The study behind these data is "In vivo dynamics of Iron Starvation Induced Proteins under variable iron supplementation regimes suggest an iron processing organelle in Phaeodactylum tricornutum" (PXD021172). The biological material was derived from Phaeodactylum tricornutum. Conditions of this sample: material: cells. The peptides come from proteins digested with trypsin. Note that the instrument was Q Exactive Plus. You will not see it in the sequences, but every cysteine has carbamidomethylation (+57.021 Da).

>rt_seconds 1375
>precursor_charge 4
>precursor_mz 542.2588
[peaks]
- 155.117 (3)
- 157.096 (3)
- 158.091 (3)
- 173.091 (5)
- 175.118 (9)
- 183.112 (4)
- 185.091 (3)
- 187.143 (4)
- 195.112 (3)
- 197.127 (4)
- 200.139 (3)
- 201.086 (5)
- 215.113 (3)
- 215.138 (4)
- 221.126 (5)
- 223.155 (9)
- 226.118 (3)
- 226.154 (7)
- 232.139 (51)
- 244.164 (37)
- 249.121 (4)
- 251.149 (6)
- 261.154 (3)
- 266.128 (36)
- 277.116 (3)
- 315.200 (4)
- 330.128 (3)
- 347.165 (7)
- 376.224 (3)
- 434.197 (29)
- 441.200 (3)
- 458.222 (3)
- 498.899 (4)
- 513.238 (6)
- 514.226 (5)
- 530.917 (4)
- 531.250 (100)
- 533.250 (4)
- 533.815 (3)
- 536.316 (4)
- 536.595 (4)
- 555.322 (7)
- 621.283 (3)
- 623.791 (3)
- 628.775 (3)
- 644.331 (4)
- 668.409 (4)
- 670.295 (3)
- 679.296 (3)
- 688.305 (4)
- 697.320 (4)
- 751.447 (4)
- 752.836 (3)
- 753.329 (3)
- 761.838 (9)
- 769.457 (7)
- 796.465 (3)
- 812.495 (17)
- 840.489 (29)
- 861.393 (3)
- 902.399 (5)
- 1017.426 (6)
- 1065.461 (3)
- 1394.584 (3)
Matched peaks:
175.12 → y1 +R
232.14 → y2 +G
347.17 → y3 +D
434.20 → y4 +S
531.25 → y5 +P
266.13 → y5 2+
644.33 → y6 +I
200.14 → b2 +KA
458.22 → b4 +EE
621.28 → b5 +Y
902.40 → b8 +GSH
1017.43 → b9 +D
623.79 → b11 2+ +KT
697.32 → b12 2+ +F
761.84 → b13 2+ +E
158.09 → y1-NH3
215.11 → y2-NH3
513.24 → y5-H2O
514.23 → y5-NH3
183.11 → b2-NH3
441.20 → b4-NH3
752.84 → b13-H2O 2+
753.33 → b13-NH3 2+
157.10 → internal PS-CO
173.09 → internal AE-CO
185.09 → internal PS
201.09 → internal AE
221.13 → internal TF-CO
249.12 → internal TF
277.12 → internal FE
330.13 → internal AEE
Leading candidate: KAEEYGSHDKTFEIPSDGR - 99%
Elemental formula: C93H140N26O34
Theoretical neutral mass: 2165.0025 Da
Bond coverage: 13 of 18
Protein: Isocitrate dehydrogenase (NADP(+)) (PHATRDRAFT_45017, B7FVA8)
Location: 487-505
Organism: Phaeodactylum tricornutum
Residues the ladder does not order: K1-A2, G6-H8, K10-T11
Further peaks fit a co-eluting peptide: RVLGEITAPK, charge 2, m/z 542.33; its peaks: y2 244.16, y3 315.20, b5 555.32, b6 668.41, b7 769.46, b8 840.49